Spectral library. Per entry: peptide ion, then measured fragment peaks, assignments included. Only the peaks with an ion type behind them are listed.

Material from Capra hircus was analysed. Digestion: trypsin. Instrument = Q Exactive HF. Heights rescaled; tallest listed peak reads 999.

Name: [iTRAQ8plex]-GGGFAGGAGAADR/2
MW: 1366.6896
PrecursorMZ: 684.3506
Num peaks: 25
112.0871 121 imm R-NH3
158.0923 122 y1-NH3
175.1191 999 y1
200.1025 56 internal AGA
273.1197 96 y2-NH3
344.1561 115 y3-NH3
362.2303 260 b1
419.2547 54 b2
448.2771 50 a3
476.2729 118 b3
489.2397 76 y5
560.2780 43 y6
595.3472 147 a4
617.2972 89 y7
623.3415 166 b4
657.2936 55 y8-NH3
674.3190 127 y8
694.3856 58 b5
745.3571 125 y9
808.4227 149 b7
879.4584 44 b8
892.4325 105 y10
936.4815 121 b9
949.4559 101 y11
1006.4619 233 y12
Match confidence: 99%

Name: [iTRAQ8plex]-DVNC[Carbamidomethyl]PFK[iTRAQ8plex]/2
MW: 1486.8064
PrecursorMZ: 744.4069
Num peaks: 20
133.0428 65 imm C(cam)
305.2078 83 whole tag
405.1584 37 internal C[Carbamidomethyl]PF
420.2347 999 b1
451.3135 212 y1
491.3098 80 a2
519.3030 178 b2
598.3821 45 y2
605.3524 54 a3
615.3412 22 b3-H2O
633.3474 359 b3
695.4344 220 y3
765.3823 223 a4
776.3647 24 b4-NH3
793.3757 225 b4
855.4585 60 y4
890.4434 27 b5
969.5154 39 y5
1037.5000 56 b6
1068.5958 22 y6
Match confidence: 99%

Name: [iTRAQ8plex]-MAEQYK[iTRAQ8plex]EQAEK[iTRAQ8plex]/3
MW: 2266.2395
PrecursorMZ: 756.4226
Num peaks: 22
101.0707 152 imm Q
102.0549 144 imm E
104.0532 90 imm M
136.0758 341 imm Y
305.2086 512 whole tag
408.2547 237 a1
436.2492 999 b1
451.3145 495 y1
479.2902 110 a2
507.2882 469 b2
562.3475 146 y2-H2O
580.3571 224 y2
608.3326 114 a3
636.3297 580 b3
651.3964 279 y3
736.3962 108 b7-NH3++
762.4303 94 y4-NH3
764.3865 609 b4
779.4586 163 y4
890.4892 153 y5-H2O
908.5015 200 y5
927.4534 365 b5
Match confidence: 99%

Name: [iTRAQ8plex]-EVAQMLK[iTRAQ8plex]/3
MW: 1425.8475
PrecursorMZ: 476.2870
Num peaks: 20
101.0708 288 imm Q
102.0552 47 imm E
104.0527 453 imm M
171.1131 30 internal VA
200.1027 86 internal AQ
305.2080 130 whole tag
406.2545 86 a1
434.2508 999 b1
451.3138 621 y1
505.3251 160 a2
515.3137 26 b2-H2O
533.3189 712 b2
564.3978 246 y2
576.3670 37 a3
604.3558 455 b3
695.4406 82 y3
704.4169 73 a4
732.4142 335 b4
806.4740 34 y4-NH3
863.4578 40 b5
Match confidence: 99%